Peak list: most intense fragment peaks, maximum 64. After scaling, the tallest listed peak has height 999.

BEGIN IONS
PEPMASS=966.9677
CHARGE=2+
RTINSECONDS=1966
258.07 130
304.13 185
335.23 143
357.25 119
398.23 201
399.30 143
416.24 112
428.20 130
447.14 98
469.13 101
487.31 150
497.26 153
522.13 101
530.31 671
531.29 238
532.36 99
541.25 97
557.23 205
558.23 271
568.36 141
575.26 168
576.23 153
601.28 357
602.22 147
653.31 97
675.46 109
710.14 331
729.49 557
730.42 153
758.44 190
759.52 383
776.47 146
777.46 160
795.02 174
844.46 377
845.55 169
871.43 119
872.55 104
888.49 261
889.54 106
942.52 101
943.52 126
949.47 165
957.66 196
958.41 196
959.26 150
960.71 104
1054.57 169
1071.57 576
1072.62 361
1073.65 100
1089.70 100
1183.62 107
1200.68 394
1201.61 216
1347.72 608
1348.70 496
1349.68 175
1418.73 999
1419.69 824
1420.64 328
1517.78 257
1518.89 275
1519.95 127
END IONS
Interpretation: GTGEAVAFENIDKAPEER
Conf.: 99%
Modifications: none
Formula: C82H129N23O31
Error: -0.8 ppm
Bond coverage: 12 of 17
Measured neutral mass: 1931.921 Da
Peptide ends: one end was not made by the enzyme
Annotated peaks: y12 at 1418.73, y12 isotope at 1419.69, y4 at 530.31, y11 at 1347.72, y9 at 1071.57, y6 at 729.49, y11 isotope at 1348.70, y10 at 1200.68, y13^2 at 759.52, y7 at 844.46, y9 isotope at 1072.62, y5 at 601.28, y12^2 at 710.14, y13 isotope at 1518.89, a7 at 558.23, y13 at 1517.78, y4 isotope at 531.29, y10 isotope at 1201.61, b5-H2O at 398.23, y8 at 957.66, y2 at 304.13, y14^2 at 795.02, y9-NH3 at 1054.57, y7 isotope at 845.55, b6-H2O at 497.26, y6 isotope at 730.42, a6 at 487.31, y5 isotope at 602.22, b7-H2O at 568.36, b5 at 416.24, y10-NH3 at 1183.62, b11 at 1089.70

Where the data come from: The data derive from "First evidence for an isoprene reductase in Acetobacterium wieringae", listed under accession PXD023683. Enzyme: trypsin. Acquisition: HCD on Orbitrap Fusion Lumos. MS2 resolution: low (0.5 m/z tolerance).